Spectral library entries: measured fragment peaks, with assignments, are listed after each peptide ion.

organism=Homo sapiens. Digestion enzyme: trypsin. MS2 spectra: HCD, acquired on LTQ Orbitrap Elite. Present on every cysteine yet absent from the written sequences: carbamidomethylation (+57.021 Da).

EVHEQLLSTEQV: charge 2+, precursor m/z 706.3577
120.08;37
129.07;12
129.10;10
159.11;17
166.09;32
171.08;9
183.11;22
195.09;32
199.07;9
203.07;10
203.10;13
228.13;55 (y2-H2O)
229.12;49 (b2)
231.10;18
240.10;33
246.14;27 (y2)
256.09;21
258.11;11
265.15;10
300.12;10
308.17;34
340.15;13
354.69;9
358.16;16 (y3-NH3)
359.16;10 (internal-TEQ)
366.18;24 (b3)
411.23;10
428.19;13
471.23;11
477.21;8 (b4-H2O)
495.22;22 (b4)
501.25;9
512.24;8
599.29;15
600.30;16
605.27;18 (b5-H2O)
623.28;59 (b5)
656.31;11
708.37;17 (a6)
718.35;23 (b6-H2O)
736.36;100 (b6)
743.34;9
744.34;11
821.45;9 (a7)
831.43;13 (b7-H2O)
849.44;67 (b7)
850.46;18
854.37;8
855.38;13
872.39;18
873.39;33
918.47;24 (b8-H2O)
936.48;19 (b8)
944.43;15
1001.51;20
1002.50;12
1019.52;15 (b9-H2O)
1059.46;17
1127.47;15
1128.48;43
1146.48;24
1147.50;11
1148.54;16 (b10-H2O)
1166.56;11 (b10)
How sure: high

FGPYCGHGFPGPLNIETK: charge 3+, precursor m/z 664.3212
120.08;100 (immonium F)
127.09;7 (internal-GP-CO)
129.10;5 (y1-H2O)
130.09;4 (y1-NH3)
136.08;3 (immonium Y)
147.11;7 (y1)
155.08;9 (internal-GP)
177.10;13 (a2)
205.10;12 (b2)
228.13;3 (internal-LN)
230.15;3 (y2-H2O)
233.13;8
248.16;17 (y2)
262.12;3
294.12;3
308.12;5
325.19;5 (internal-PLN)
336.63;14
337.22;3
359.19;7 (y3-H2O)
377.20;5 (y3)
396.17;15
407.74;8 (y7++)
410.16;6 (b7++)
424.68;7
438.67;3 (b8++)
462.23;3
479.26;6 (internal-PGPLN)
484.77;25 (y9++)
487.20;3
490.28;4 (y4)
498.21;7
531.21;3
559.21;5
592.34;5 (internal-PGPLNI)
604.33;12 (y5)
615.23;3
644.26;3
649.29;3
672.25;11 (internal-PYCGHG)
694.28;3
717.41;5 (y6)
721.38;5
722.27;4
729.27;4
763.87;4 (y14++)
791.33;7
814.47;16 (y7)
819.32;18 (b7)
845.40;5 (y15++)
848.35;4 (a8)
858.34;3 (b8-H2O)
871.49;18 (y8)
876.34;14 (b8)
893.93;6 (y16++)
922.45;7 (y17++)
950.52;3 (y9-H2O)
968.54;45 (y9)
973.41;3
995.42;4 (a9)
1023.41;6 (b9)
1030.42;3
1115.60;3 (y10)
1172.62;6 (y11)
How sure: high

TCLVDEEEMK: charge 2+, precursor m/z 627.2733
120.08;19
129.10;25 (y1-H2O)
130.09;10 (y1-NH3)
133.04;11 (immonium C(cam))
136.08;7
145.10;16
147.11;19 (y1)
171.08;11
175.12;7
183.11;5
185.16;8
187.14;61
191.12;5
201.12;18
210.02;5
215.14;19
227.05;25
229.12;15
234.09;30 (a2)
241.08;7 (internal-EE-H2O)
245.08;8 (internal-DE)
246.13;24 (internal-CL-CO)
259.09;13 (internal-EE)
262.09;100 (b2)
274.12;8 (internal-CL)
278.15;25 (y2)
284.16;35
307.14;9
351.20;5
355.12;7
374.12;13 (internal-DEE)
375.17;24 (b3)
388.13;7 (internal-EEE)
389.19;11 (y3-H2O)
407.19;12 (y3)
426.19;18
426.68;7
441.12;5
466.23;5
473.19;7 (internal-VDEE)
501.17;9
503.16;17 (internal-DEEE)
503.26;21
518.22;5 (y4-H2O)
536.24;15 (y4)
554.21;11
602.23;8
631.35;5
647.27;6 (y5-H2O)
648.25;5 (y5-NH3)
665.28;23 (y5)
715.31;7
754.32;5
762.40;6
780.31;68 (y6)
791.40;7
851.37;33
877.42;7
879.37;92 (y7)
938.40;12
992.46;80 (y8)
1024.49;9
1039.45;22
1152.49;6 (y9)
How sure: high